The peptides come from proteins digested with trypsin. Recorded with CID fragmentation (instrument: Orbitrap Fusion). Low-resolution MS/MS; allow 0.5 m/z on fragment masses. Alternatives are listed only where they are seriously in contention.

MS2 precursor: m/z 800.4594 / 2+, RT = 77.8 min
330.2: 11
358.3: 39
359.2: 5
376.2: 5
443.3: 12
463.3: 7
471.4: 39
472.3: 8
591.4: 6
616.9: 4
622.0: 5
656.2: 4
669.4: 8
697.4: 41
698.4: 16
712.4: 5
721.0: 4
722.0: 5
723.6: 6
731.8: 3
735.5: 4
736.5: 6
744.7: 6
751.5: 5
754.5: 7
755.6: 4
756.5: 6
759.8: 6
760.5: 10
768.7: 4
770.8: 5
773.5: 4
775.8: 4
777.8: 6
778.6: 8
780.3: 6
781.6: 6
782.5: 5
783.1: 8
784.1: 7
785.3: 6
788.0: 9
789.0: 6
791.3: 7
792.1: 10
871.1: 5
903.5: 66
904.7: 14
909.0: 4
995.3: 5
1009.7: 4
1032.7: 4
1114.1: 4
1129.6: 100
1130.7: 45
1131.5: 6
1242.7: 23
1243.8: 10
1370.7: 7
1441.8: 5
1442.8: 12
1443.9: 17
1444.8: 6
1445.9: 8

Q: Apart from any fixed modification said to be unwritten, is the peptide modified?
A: Yes. To report: a TMT 6/10/11-plex tag on the N-terminus and a TMT 6/10/11-plex tag on K10.

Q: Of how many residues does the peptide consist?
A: A total of 10 residues.

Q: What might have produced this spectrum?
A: {"[+229.1629]-QLPEPSQQSK[+229.1629]": "confident"}

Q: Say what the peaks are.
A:
376.2 y1
463.3 y2
591.4 y3
903.5 y6
1032.7 y7
1129.6 y8
1242.7 y9
622.0 y9++
358.3 b1
471.4 b2
697.4 b4
1009.7 b7
330.2 a1
443.3 a2
669.4 a4
472.3 b2 isotope
698.4 b4 isotope
904.7 y6 isotope
1130.7 y8 isotope
1243.8 y9 isotope

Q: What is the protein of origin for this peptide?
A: Intermediate conductance calcium-activated potassium channel protein 4 (KCNN4, O15554), residues 418 to 427.